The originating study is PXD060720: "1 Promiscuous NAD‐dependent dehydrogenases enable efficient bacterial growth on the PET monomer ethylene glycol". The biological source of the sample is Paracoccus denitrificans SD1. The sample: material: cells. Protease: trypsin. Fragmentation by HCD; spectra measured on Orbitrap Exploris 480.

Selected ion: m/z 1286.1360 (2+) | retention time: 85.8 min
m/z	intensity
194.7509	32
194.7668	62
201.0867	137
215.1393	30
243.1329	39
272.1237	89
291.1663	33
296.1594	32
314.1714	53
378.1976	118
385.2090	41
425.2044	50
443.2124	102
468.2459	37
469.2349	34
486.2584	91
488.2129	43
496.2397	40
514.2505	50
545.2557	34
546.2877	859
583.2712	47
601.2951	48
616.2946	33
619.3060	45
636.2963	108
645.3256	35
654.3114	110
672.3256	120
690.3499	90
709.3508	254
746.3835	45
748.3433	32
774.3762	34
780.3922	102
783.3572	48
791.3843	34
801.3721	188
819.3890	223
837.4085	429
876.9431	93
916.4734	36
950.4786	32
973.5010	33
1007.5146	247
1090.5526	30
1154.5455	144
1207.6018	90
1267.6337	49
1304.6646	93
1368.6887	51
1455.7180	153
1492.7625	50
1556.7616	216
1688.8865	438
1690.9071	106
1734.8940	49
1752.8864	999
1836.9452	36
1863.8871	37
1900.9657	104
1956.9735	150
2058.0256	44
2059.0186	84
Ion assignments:
291.1663  y3 +GSK
378.1976  y4 +S
546.2877  y6 +PA
709.3508  y7 +Y
780.3922  y8 +A
837.4085  y9 +G
1007.5146  y11 +GL
1154.5455  y12 +M[Oxidation]
1267.6337  y13 +L
1368.6887  y14 +T
1455.7180  y15 +S
1556.7616  y16 +T
1752.8864  y18 +PV
876.9431  y18++
1956.9735  y20 +GF
2058.0256  y21 +T
243.1329  b2 +EL
314.1714  b3 +A
443.2124  b4 +E
514.2505  b5 +A
672.3256  b7 +TG
819.3890  b8 +F
1090.5526  y12-CH4SO
1492.7625  y16-CH4SO
1688.8865  y18-CH4SO
296.1594  b3-H2O
425.2044  b4-H2O
496.2397  b5-H2O
654.3114  b7-H2O
801.3721  b8-H2O
215.1393  a2
486.2584  a5
201.0867  internal-AE
272.1237  internal-AEA
385.2090  internal-LAEA
2059.0186  y21 iso1
Hits: {"ELAEATGFPVTSTLM[Oxidation]GLGAYPASGSK": "99%"}
PTMs: oxidation on M15 | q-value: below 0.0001 | Protein match: Acetolactate synthase (Pden_2169, A1B417) | Species: Paracoccus denitrificans | Precursor neutral mass: 2570.257 Da | Residues whose order the peaks leave open: E1-L2, P9-V10, G16-L17, P21-A22, G24-K26